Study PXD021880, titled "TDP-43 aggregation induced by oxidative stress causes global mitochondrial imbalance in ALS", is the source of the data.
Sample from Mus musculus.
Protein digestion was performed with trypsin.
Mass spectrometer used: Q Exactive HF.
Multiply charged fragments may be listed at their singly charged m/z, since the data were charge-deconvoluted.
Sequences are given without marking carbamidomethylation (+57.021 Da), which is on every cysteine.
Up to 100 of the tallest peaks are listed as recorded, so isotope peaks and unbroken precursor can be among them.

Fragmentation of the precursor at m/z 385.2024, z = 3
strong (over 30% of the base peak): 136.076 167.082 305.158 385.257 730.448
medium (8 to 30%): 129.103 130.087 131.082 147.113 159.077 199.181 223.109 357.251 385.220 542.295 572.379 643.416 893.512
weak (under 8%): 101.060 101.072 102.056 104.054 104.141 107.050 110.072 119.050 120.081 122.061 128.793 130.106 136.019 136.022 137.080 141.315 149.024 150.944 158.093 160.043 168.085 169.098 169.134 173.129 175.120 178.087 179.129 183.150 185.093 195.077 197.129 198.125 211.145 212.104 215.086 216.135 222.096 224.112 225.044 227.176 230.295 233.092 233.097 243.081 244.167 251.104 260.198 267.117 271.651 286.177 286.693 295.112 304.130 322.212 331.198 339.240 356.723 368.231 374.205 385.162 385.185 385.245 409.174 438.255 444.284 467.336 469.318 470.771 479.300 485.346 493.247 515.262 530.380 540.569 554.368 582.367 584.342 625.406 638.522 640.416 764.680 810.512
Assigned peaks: [(102.056, "a1"), (104.054, "M immonium"), (129.103, "y1-H2O"), (130.087, "y1-NH3"), (130.106, "y1-H2O iso1"), (131.082, "int SA-CO"), (136.076, "Y immonium"), (137.080, "Y immonium iso1"), (147.113, "y1"), (159.077, "int SA"), (179.129, "y3++"), (183.150, "int PL-CO"), (198.125, "int SK-H2O"), (211.145, "int PL"), (216.135, "int SK"), (223.109, "int YS-CO"), (224.112, "int YS-CO iso1"), (233.092, "int YS-H2O"), (233.097, "a2"), (243.081, "b2-H2O"), (251.104, "int YS"), (260.198, "y2"), (267.117, "int MY-CO"), (286.693, "y5++"), (295.112, "int MY"), (322.212, "y6++"), (339.240, "y3-H2O"), (356.723, "y7-H2O++"), (357.251, "y3"), (374.205, "int SASK"), (409.174, "int YSAS"), (438.255, "y8-H2O++"), (467.336, "y4-H2O"), (485.346, "y4"), (554.368, "y5-H2O"), (572.379, "y5"), (625.406, "y6-H2O"), (643.416, "y6"), (730.448, "y7"), (893.512, "y8")]
Top candidate: EMYSASKPLK (99%)
Modifications: none
Formula: C51H84N12O16S
Monoisotopic mass: 1152.5849 Da
Intensity explained: 54%
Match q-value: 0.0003
Precursor neutral mass: 1152.585 Da
Order taken from the database: E1-M2